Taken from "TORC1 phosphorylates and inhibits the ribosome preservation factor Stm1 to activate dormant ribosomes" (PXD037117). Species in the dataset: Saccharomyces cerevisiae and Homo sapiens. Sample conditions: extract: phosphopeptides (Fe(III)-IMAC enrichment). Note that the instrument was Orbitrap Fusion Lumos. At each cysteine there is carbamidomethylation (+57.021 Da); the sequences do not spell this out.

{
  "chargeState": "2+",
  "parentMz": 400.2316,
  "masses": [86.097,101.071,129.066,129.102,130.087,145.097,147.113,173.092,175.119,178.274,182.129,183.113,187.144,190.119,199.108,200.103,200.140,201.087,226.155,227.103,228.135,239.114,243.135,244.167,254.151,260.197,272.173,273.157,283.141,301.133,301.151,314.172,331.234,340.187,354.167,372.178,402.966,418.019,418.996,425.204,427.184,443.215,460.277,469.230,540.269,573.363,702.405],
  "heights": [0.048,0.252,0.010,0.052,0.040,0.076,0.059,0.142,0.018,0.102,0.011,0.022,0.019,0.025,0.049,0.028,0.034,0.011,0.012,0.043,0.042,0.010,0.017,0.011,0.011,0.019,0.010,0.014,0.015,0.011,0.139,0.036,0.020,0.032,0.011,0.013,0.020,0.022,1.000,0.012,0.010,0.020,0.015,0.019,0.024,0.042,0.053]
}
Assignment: unknown
Precursor neutral mass: 798.449 Da